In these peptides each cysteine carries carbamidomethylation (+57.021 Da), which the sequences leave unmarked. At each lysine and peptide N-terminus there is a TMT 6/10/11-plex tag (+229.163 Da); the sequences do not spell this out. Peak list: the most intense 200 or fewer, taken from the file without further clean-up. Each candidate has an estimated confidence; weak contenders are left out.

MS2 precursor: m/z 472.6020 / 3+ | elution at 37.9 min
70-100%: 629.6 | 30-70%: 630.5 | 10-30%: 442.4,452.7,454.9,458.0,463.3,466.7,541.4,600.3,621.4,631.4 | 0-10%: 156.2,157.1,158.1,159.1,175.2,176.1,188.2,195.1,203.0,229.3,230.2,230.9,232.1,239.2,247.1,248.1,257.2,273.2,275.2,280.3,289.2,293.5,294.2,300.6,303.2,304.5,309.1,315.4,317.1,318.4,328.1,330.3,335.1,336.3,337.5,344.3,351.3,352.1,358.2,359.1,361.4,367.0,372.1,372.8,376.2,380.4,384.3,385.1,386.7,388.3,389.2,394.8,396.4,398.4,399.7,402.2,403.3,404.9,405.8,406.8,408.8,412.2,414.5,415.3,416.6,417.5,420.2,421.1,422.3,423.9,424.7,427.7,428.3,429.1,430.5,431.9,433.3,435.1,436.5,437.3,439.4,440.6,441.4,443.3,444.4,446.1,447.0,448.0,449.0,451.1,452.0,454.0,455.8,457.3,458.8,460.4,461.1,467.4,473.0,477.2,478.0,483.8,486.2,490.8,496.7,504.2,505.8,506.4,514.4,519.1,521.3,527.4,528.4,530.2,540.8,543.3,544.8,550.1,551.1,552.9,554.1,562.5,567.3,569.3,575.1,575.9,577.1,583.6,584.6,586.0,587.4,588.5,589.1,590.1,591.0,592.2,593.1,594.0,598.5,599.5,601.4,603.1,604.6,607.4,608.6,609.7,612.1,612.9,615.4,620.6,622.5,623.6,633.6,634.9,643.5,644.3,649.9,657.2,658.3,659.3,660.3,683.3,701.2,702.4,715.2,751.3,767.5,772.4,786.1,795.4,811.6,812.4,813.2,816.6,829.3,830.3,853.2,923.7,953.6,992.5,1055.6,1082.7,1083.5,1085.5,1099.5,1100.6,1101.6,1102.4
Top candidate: KQTHGACR, firm, 99%
PTMs: only the fixed ones | Calculated monoisotopic mass: 1414.7869 Da | Mass error: -1.9 ppm | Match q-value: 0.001 | Protein match: Serine beta-lactamase-like protein LACTB, mitochondrial (Lactb, D3ZFJ6) | Location: 473-480 | Organism: Rattus norvegicus | Residues whose order the peaks leave open: none
Assigned peaks: 175.2 (y(1)); 294.2 (b(1)^2); 358.2 (b(2)^2); 408.8 (b(3)^2 or b(7)-18^3); 463.3 (y(4)); 466.7 (prec-18^3); 477.2 (b(4)^2); 505.8 (b(5)^2); 541.4 (b(6)^2); 600.3 (y(5)); 601.4 (y(5) iso1); 621.4 (b(7)^2); 701.2 (y(6)); 702.4 (y(6) iso1); 829.3 (y(7)); 830.3 (y(7) iso1)

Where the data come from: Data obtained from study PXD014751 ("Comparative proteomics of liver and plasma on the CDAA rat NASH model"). Taxon: Rattus norvegicus. Peptides were generated by digestion with trypsin. Note that the data were acquired on Orbitrap Fusion Lumos with CID fragmentation. Fragment m/z values are accurate only to about 0.5.